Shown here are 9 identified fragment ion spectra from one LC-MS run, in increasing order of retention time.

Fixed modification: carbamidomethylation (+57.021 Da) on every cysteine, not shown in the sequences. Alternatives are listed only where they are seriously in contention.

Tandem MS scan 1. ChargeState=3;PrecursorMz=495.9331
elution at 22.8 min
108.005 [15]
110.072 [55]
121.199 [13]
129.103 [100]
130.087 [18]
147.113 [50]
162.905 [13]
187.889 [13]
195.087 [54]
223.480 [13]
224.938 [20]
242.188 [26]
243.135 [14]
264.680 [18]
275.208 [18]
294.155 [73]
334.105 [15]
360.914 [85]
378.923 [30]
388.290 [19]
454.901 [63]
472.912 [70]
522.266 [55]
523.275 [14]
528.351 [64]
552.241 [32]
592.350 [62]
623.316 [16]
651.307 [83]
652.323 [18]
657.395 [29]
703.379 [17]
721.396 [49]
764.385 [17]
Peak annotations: 147.11 is y1 | 275.21 is y2 | 388.29 is y3 | 592.35 is y5 | 721.40 is y6 | 294.16 is b3 | 522.27 is b5 | 651.31 is b6 | 764.39 is b7 | 130.09 is y1-NH3 | 528.35 is y5-CH4SO | 657.40 is y6-CH4SO | 703.38 is y6-H2O | 129.10 is a2 | 623.32 is a6 | 195.09 is internal GH | 242.19 is internal LK | 243.14 is internal EL | 334.11 is internal EGM(+15.99) | 110.07 is H immonium
Interpretation: VGHVEELEGM(+15.99)LKK as its M+1 isotope
Chance of being right: 99%

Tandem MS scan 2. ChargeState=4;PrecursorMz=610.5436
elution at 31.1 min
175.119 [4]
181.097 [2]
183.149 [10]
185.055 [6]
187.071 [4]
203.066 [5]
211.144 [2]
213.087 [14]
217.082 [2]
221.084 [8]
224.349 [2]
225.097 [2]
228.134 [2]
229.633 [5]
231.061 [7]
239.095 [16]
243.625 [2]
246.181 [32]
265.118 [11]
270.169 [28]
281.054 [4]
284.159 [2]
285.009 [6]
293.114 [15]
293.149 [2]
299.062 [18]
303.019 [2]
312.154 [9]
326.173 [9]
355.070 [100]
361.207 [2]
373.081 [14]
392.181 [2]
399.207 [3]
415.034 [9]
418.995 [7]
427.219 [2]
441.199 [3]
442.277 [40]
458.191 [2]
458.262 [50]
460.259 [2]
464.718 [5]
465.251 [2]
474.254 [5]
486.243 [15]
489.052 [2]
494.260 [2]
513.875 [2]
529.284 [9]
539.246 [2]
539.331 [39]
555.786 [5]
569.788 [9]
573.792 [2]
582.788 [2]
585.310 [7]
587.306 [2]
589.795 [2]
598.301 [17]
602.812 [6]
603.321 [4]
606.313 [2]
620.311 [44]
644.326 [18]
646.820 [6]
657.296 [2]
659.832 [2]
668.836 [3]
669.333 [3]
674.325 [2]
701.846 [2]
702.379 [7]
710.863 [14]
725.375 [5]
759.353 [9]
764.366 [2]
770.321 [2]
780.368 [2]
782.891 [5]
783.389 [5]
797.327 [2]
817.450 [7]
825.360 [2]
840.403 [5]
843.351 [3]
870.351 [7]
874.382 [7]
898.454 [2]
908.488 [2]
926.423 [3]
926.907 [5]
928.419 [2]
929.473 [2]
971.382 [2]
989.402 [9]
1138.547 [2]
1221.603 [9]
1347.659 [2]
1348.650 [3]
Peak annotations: 246.18 is y2 | 361.21 is y3 | 458.26 is y4 | 229.63 is y4^2 | 587.31 is y5 | 644.33 is y6 | 759.35 is y7 | 874.38 is y8 | 989.40 is y9 | 293.11 is b2 | 392.18 is b3 | 657.30 is b5 | 928.42 is b7 | 464.72 is b7^2 | 1138.55 is b9 | 569.79 is b9^2 | 620.31 is b10^2 | 668.84 is b11^2 | 725.38 is b12^2 | 782.89 is b13^2 | 840.40 is b14^2 | 926.42 is b16^2 | 971.38 is y9-H2O | 1221.60 is b10-H2O | 659.83 is b11-H2O^2 | 265.12 is a2 | 312.15 is internal PDV | 326.17 is internal PID | 427.22 is internal TPID | 441.20 is internal PIDD | 669.33 is b11^2 isotope | 783.39 is b13^2 isotope
Interpretation: YEVQHDRPLTPIDDDGEPDVK as its M+1 isotope
Chance of being right: 99%

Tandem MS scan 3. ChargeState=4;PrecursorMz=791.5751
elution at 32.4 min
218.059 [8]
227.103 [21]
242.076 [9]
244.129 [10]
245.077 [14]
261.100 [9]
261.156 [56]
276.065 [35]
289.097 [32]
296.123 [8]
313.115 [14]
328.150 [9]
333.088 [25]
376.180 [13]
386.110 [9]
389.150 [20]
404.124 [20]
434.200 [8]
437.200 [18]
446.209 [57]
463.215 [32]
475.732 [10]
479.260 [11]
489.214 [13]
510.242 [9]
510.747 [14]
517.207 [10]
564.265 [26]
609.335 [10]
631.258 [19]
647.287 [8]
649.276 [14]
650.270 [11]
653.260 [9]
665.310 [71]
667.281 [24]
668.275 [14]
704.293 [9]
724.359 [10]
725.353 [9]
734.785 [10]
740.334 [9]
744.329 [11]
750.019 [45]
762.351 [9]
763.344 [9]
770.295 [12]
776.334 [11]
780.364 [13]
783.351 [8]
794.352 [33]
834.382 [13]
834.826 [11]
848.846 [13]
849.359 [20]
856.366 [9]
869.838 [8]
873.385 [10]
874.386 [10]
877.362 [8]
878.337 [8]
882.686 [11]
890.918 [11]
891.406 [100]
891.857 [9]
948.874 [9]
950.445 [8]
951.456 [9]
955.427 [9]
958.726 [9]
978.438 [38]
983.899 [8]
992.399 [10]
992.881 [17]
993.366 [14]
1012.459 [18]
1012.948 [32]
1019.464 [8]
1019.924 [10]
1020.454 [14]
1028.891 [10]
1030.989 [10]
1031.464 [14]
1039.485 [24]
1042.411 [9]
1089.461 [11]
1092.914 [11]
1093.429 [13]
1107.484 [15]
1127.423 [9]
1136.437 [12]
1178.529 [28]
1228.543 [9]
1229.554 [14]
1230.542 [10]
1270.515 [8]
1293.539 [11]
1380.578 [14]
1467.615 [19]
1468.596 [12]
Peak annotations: 261.16 is y2 | 376.18 is y3 | 463.22 is y4 | 564.27 is y5 | 665.31 is y6 | 794.35 is y7 | 891.41 is y8 | 446.21 is y8^2 | 978.44 is y9 | 1107.48 is y10 | 1178.53 is y11 | 1293.54 is y12 | 647.29 is y12^2 | 1380.58 is y13 | 1467.62 is y14 | 1019.92 is y19^2 | 882.69 is y23^3 | 958.73 is y25^3 | 289.10 is b3 | 404.12 is b4 | 517.21 is b5 | 891.86 is b15^2 | 992.88 is b17^2 | 1092.91 is b19^2 | 1136.44 is b20^2 | 244.13 is y2-NH3 | 776.33 is y7-H2O | 873.39 is y8-H2O | 874.39 is y8-NH3 | 437.20 is y8-H2O^2 | 1089.46 is y10-H2O | 386.11 is b4-H2O | 1127.42 is b20-H2O^2 | 261.10 is a3 | 489.21 is a5 | 218.06 is internal GC | 227.10 is internal PE | 276.07 is internal CD | 328.15 is internal PET | 333.09 is internal GCD | 389.15 is internal CDL | 631.26 is internal PETTSD
Interpretation: AGCDLYCFHYEAAHSSDAESPETTSDNK as its M+1 isotope
Chance of being right: 99%

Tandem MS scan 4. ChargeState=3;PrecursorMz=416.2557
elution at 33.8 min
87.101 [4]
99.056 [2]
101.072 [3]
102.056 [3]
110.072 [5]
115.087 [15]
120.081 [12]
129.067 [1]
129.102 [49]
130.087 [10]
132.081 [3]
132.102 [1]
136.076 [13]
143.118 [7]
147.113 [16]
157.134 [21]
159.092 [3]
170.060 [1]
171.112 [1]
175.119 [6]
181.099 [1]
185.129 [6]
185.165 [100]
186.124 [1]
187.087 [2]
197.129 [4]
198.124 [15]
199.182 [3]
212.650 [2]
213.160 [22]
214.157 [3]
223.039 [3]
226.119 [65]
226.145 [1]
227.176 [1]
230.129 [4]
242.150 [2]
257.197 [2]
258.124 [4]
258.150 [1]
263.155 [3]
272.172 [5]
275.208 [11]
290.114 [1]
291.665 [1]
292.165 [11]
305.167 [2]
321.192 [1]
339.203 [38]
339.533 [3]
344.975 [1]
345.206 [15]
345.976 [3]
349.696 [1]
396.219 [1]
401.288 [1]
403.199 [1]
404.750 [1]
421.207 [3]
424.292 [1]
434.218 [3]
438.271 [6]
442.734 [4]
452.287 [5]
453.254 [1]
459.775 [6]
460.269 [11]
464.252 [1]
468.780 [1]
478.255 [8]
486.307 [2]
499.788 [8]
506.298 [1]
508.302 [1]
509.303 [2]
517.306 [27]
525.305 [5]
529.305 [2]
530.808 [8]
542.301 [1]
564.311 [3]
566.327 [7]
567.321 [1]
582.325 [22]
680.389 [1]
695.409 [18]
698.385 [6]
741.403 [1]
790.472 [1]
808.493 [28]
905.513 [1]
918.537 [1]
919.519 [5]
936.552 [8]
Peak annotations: 147.11 is y1 | 275.21 is y2 | 525.31 is y4 | 263.16 is y4^2 | 582.33 is y5 | 291.67 is y5^2 | 695.41 is y6 | 404.75 is y7^2 | 936.55 is y8 | 468.78 is y8^2 | 517.31 is y9^2 | 345.21 is y9^3 | 213.16 is b2 | 438.27 is b4 | 808.49 is b8 | 129.10 is y1-H2O | 130.09 is y1-NH3 | 257.20 is y2-H2O | 564.31 is y5-H2O | 339.20 is y6-H2O^2 | 918.54 is y8-H2O | 919.52 is y8-NH3 | 459.78 is y8-H2O^2 | 460.27 is y8-NH3^2 | 508.30 is y9-H2O^2 | 185.17 is a2 | 143.12 is internal LG-CO | 171.11 is internal LG | 197.13 is internal VP | 198.12 is internal PQ-CO | 199.18 is internal LL-CO | 214.16 is internal QL-CO | 226.12 is internal PQ | 227.18 is internal LL | 242.15 is internal QL | 292.17 is internal YK | 421.21 is internal LGSY | 452.29 is internal PQLL | 101.07 is Q immonium | 136.08 is Y immonium
Interpretation: LVPQLLGSYKK as its M+1 isotope
Chance of being right: 99%

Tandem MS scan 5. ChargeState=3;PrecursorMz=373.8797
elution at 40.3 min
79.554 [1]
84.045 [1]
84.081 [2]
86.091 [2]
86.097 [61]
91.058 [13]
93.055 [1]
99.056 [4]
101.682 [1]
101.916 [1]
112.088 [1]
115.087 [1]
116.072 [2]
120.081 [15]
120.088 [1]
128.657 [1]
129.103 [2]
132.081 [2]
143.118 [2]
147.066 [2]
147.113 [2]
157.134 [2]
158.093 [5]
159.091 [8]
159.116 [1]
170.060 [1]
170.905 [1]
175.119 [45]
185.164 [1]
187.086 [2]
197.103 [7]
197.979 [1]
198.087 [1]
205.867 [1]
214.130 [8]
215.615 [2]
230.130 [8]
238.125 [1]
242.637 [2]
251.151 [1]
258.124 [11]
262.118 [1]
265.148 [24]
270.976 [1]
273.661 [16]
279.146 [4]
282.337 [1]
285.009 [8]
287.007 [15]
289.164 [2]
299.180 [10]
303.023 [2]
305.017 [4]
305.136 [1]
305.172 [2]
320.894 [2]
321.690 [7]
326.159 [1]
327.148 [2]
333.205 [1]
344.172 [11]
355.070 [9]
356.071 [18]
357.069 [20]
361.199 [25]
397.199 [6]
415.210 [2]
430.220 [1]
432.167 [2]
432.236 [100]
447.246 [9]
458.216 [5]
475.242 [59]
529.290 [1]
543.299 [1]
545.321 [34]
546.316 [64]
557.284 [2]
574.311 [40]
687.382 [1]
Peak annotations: 175.12 is y1 | 432.24 is y3 | 545.32 is y4 | 214.13 is b2 | 361.20 is b3 | 475.24 is b4 | 238.13 is b4^2 | 574.31 is b5 | 158.09 is y1-NH3 | 415.21 is y3-NH3 | 197.10 is b2-NH3 | 99.06 is b2-NH3^2 | 344.17 is b3-NH3 | 458.22 is b4-NH3 | 557.28 is b5-NH3 | 279.15 is b5-NH3^2 | 333.21 is a3 | 447.25 is a4 | 546.32 is a5 | 230.13 is internal AW-CO | 258.12 is internal AW | 262.12 is internal FN | 86.10 is L/I immonium | 112.09 is R-NH3 immonium | 120.08 is F immonium | 159.09 is W immonium
Interpretation: GRFNVLAWR as its M+1 isotope
Chance of being right: 99%

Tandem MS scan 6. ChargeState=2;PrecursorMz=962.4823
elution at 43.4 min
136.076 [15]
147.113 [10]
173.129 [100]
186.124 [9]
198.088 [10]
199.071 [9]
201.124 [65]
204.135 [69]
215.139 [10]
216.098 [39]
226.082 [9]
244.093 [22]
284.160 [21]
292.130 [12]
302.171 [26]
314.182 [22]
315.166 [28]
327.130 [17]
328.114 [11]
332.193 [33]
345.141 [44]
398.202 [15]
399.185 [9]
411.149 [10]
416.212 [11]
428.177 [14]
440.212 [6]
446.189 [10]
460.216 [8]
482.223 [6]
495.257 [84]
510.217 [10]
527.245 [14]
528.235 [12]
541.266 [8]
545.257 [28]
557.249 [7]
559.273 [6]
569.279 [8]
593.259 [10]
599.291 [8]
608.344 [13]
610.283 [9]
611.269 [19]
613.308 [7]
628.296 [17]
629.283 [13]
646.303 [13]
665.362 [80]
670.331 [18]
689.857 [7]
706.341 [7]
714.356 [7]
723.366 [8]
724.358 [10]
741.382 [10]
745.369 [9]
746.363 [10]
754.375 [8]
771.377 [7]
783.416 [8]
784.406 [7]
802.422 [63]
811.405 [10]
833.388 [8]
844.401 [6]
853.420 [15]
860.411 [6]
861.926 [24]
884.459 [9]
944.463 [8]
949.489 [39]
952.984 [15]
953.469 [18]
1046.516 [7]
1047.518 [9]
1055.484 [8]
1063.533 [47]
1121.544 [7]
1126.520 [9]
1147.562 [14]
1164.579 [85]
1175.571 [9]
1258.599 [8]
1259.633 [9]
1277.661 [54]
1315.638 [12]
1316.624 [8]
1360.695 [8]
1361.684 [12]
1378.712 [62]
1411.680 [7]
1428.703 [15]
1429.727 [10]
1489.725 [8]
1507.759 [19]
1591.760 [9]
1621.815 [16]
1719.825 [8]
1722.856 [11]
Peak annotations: 147.11 is y1 | 204.14 is y2 | 332.19 is y3 | 495.26 is y4 | 608.34 is y5 | 665.36 is y6 | 802.42 is y7 | 949.49 is y8 | 1063.53 is y9 | 1164.58 is y10 | 1277.66 is y11 | 1378.71 is y12 | 689.86 is y12^2 | 1507.76 is y13 | 754.38 is y13^2 | 1621.82 is y14 | 811.41 is y14^2 | 1722.86 is y15 | 861.93 is y15^2 | 201.12 is b2 | 302.17 is b3 | 416.21 is b4 | 545.26 is b5 | 646.30 is b6 | 1121.54 is b10 | 1258.60 is b11 | 1315.64 is b12 | 1428.70 is b13 | 1591.76 is b14 | 1719.83 is b15 | 860.41 is b15^2 | 186.12 is y2-H2O | 314.18 is y3-H2O | 315.17 is y3-NH3 | 1046.52 is y9-NH3 | 1147.56 is y10-NH3 | 1259.63 is y11-H2O | 1360.70 is y12-H2O | 1361.68 is y12-NH3 | 1489.73 is y13-H2O | 745.37 is y13-H2O^2 | 853.42 is y15-NH3^2 | 284.16 is b3-H2O | 398.20 is b4-H2O | 399.19 is b4-NH3 | 527.25 is b5-H2O | 528.24 is b5-NH3 | 628.30 is b6-H2O | 629.28 is b6-NH3 | 741.38 is b7-H2O | 1411.68 is b13-NH3 | 706.34 is b13-NH3^2 | 173.13 is a2 | 952.98 is precursor-H2O^2 | 953.47 is precursor-NH3^2 | 198.09 is internal TN-H2O | 215.14 is internal LT | 216.10 is internal TN | 226.08 is internal NE-H2O | 244.09 is internal NE | 292.13 is internal YQ | 327.13 is internal TNE-H2O | 345.14 is internal TNE | 446.19 is internal TNET | 136.08 is Y immonium | 1047.52 is y9-NH3 isotope
Interpretation: SLTNETLTNFHGIYQGK as its M+1 isotope
Chance of being right: 99%

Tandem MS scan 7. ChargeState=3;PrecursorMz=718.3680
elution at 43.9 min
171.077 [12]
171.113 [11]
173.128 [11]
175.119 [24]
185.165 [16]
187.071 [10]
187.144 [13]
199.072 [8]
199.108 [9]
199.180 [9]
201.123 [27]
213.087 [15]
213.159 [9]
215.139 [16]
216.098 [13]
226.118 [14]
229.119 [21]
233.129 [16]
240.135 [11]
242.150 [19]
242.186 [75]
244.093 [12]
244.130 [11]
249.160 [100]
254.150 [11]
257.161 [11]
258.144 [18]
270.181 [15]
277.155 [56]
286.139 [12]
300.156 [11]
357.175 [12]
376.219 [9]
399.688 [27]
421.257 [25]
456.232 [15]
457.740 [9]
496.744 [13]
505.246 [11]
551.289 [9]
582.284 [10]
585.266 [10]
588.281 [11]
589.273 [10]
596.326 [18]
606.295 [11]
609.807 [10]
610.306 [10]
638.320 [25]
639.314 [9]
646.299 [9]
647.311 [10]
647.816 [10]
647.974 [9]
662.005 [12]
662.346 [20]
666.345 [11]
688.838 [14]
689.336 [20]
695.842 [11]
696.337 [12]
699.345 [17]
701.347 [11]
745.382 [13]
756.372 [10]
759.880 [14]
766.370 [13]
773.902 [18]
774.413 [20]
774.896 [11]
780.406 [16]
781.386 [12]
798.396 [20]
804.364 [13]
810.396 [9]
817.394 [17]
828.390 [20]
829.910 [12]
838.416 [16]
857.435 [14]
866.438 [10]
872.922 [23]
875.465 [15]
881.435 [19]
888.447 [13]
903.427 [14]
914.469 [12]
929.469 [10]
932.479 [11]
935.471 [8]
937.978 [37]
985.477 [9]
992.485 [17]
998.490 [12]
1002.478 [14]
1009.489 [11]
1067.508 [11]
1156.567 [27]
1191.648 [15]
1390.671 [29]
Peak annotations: 175.12 is y1 | 421.26 is y3 | 699.35 is y5 | 828.39 is y6 | 998.49 is y8 | 1156.57 is y10 | 647.31 is y11^2 | 1390.67 is y12 | 695.84 is y12^2 | 759.88 is y13^2 | 817.39 is y14^2 | 881.44 is y15^2 | 937.98 is y16^2 | 277.16 is b2 | 662.35 is b12^2 | 257.16 is y2-NH3 | 638.32 is y11-H2O^2 | 872.92 is y15-NH3^2 | 929.47 is y16-NH3^2 | 249.16 is a2 | 216.10 is internal GTG | 300.16 is internal GIE | 357.18 is internal LQD | 647.82 is y11^2 isotope
Interpretation: YLLQDKPHGTGIEYDFVR as its M+2 isotope
Chance of being right: 99%

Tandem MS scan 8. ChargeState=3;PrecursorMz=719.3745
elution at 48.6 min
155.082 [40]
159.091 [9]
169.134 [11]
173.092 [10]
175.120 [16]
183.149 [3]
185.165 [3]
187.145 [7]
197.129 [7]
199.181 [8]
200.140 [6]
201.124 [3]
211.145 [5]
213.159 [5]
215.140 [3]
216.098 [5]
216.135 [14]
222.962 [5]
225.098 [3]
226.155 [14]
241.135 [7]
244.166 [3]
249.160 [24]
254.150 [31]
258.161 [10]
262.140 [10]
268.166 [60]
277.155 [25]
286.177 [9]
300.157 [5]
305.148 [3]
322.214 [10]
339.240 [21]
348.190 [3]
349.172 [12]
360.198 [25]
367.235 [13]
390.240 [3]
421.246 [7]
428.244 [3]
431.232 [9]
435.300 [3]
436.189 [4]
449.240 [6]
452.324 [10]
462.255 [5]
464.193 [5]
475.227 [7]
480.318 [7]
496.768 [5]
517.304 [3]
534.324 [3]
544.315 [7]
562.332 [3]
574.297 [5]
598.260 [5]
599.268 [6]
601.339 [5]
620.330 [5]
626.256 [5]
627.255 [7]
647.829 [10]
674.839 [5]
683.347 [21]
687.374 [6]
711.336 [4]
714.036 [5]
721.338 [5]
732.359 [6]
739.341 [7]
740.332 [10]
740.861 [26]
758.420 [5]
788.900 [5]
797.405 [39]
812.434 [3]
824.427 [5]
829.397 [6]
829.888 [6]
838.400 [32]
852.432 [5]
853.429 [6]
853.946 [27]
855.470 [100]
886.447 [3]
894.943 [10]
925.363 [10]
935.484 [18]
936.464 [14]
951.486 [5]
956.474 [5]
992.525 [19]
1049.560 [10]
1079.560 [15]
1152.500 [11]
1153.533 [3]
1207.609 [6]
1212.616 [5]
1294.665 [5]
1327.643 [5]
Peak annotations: 175.12 is y1 | 360.20 is y3 | 475.23 is y4 | 574.30 is y5 | 687.37 is y6 | 758.42 is y7 | 855.47 is y8 | 428.24 is y8^2 | 992.53 is y9 | 496.77 is y9^2 | 1079.56 is y10 | 1207.61 is y11 | 1294.67 is y12 | 647.83 is y12^2 | 683.35 is y13^2 | 740.86 is y14^2 | 797.41 is y15^2 | 853.95 is y16^2 | 935.48 is y17^2 | 173.09 is b2 | 286.18 is b3 | 449.24 is b4 | 562.33 is b5 | 674.84 is y13-NH3^2 | 732.36 is y14-NH3^2 | 788.90 is y15-NH3^2 | 155.08 is b2-H2O | 268.17 is b3-H2O | 431.23 is b4-H2O | 544.32 is b5-H2O | 421.25 is a4 | 185.17 is internal LV-CO | 187.15 is internal TI-CO | 197.13 is internal TI-H2O | 213.16 is internal LV | 215.14 is internal TI | 216.10 is internal SQ | 225.10 is internal SH | 249.16 is internal IY-CO | 277.16 is internal IY | 300.16 is internal IDA | 390.24 is internal IYL
Interpretation: ATIYLIDASQSHPALVDNAR as its M+1 isotope
Chance of being right: 99%

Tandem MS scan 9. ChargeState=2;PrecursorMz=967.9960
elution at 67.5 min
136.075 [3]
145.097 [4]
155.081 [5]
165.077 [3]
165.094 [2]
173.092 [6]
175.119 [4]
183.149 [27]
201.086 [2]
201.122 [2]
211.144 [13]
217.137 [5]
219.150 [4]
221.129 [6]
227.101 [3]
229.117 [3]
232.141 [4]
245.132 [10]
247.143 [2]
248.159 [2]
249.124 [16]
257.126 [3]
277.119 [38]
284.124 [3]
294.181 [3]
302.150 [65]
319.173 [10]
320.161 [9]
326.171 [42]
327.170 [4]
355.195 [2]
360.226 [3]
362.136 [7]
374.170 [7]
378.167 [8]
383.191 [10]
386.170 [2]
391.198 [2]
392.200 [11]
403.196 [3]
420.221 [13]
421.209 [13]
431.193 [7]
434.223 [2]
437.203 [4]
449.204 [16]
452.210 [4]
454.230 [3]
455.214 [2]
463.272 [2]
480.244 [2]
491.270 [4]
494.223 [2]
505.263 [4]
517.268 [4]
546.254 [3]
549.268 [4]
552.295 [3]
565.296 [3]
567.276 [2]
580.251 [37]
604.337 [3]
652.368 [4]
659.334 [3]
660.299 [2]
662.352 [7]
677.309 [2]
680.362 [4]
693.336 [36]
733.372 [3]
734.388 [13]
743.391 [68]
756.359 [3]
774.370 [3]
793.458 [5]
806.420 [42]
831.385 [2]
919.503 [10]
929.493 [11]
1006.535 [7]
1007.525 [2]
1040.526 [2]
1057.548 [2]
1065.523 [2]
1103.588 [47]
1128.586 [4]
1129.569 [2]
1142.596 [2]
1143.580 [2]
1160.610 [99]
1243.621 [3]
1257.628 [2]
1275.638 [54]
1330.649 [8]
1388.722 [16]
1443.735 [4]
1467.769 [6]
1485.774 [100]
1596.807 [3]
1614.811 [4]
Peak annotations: 175.12 is y1 | 232.14 is y2 | 319.17 is y3 | 420.22 is y4 | 580.25 is y5 | 693.34 is y6 | 806.42 is y7 | 919.50 is y8 | 1006.54 is y9 | 1103.59 is y10 | 552.30 is y10^2 | 1160.61 is y11 | 1275.64 is y12 | 1388.72 is y13 | 1485.77 is y14 | 743.39 is y14^2 | 1614.81 is y15 | 173.09 is b2 | 320.16 is b3 | 449.20 is b4 | 546.25 is b5 | 774.37 is b7 | 831.39 is b8 | 403.20 is y4-NH3 | 1142.60 is y11-H2O | 1143.58 is y11-NH3 | 1257.63 is y12-H2O | 1467.77 is y14-H2O | 734.39 is y14-H2O^2 | 1596.81 is y15-H2O | 155.08 is b2-H2O | 302.15 is b3-H2O | 431.19 is b4-H2O | 756.36 is b7-H2O | 145.10 is a2 | 421.21 is a4 | 183.15 is internal PL-CO | 201.12 is internal SI | 211.14 is internal PL | 221.13 is internal TF-CO | 227.10 is internal EP | 229.12 is internal LD | 249.12 is internal TF | 277.12 is internal FE | 326.17 is internal PLD | 355.20 is internal GPSI | 374.17 is internal FEP | 378.17 is internal TFE | 383.19 is internal PLDG | 455.21 is internal EPLD | 480.24 is internal PLDGP | 567.28 is internal PLDGPS
Interpretation: ATFEPLDGPSIIICTSGR as its M+1 isotope
Chance of being right: 99%

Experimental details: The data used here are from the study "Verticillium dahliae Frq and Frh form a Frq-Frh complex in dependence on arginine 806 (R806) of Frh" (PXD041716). Organism of origin: Verticillium dahliae JR2. Conditions of this sample: strain: JR2; material: mycelium; medium: simulated xylem medium (liquid); time: 2 days. Enzyme used for proteolysis: trypsin. Mass spectrometer Q Exactive HF, fragmentation HCD.